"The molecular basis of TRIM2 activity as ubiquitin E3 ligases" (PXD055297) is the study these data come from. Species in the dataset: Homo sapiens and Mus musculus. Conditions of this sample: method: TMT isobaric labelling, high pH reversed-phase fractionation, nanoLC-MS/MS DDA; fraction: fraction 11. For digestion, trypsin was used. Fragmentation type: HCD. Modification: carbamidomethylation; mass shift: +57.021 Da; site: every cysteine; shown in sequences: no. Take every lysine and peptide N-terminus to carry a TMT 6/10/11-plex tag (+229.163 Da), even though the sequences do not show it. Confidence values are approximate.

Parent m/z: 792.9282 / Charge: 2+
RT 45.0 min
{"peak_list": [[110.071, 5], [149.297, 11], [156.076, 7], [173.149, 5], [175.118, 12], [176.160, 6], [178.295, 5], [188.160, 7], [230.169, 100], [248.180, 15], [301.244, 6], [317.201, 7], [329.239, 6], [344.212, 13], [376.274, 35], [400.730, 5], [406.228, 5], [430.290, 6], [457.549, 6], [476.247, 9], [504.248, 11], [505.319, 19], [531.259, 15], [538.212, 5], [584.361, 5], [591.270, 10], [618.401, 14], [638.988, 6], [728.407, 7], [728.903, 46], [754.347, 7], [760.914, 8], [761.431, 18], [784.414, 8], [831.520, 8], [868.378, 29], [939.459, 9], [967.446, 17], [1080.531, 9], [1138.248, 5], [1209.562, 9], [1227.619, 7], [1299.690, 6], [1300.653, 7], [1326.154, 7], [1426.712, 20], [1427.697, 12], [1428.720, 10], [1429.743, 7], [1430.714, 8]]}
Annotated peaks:
- 230.17: tag ion
- 376.27: y1
- 868.38: b5
- 505.32: y2
- 967.45: b6
- 618.40: y3
- 344.21: b1
- 504.25: b2
- 591.27: b3
- 1080.53: b7
- 1209.56: b8
- 476.25: a2
- 784.41: precursor-NH3^2+
- 831.52: y5
- 754.35: b4
Potential peptides:
1) NCSYNVIEK (99%)
Mods: only the fixed ones
Molecular formula: C63[13C]8H115N15[15N]2O21S
Calculated mass: 1583.8383 Da
Precursor mass error: +2.2 ppm
Explained intensity: 48%
Backbone bonds with an ion: 8 of 8
Species: Mus musculus